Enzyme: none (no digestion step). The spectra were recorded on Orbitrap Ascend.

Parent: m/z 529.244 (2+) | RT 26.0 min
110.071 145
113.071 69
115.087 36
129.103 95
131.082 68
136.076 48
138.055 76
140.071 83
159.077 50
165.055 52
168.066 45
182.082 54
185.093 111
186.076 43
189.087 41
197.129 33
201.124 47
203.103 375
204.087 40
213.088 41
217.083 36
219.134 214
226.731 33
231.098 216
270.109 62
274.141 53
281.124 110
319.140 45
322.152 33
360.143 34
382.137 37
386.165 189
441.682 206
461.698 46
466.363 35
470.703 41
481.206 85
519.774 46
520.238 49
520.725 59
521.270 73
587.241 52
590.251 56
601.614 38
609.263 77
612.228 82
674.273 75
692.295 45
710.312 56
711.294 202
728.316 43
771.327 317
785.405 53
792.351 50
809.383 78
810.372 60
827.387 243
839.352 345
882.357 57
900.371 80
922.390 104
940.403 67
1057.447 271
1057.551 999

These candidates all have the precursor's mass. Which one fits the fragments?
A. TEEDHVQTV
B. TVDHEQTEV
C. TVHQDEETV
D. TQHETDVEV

The answer is A.

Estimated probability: 99%
Assignments:
219.134  y2
827.387  y7
231.098  b2
360.143  b3
612.228  b5
711.294  b6
839.352  b7
940.403  b8
470.703  b8++
201.124  y2-H2O
809.383  y7-H2O
810.372  y7-NH3
213.088  b2-H2O
922.390  b8-H2O
461.698  b8-H2O++
203.103  a2
520.238  precursor-H2O++
520.725  precursor-NH3++
382.137  int. EDH
481.206  int. EDHV
110.071  Imm-H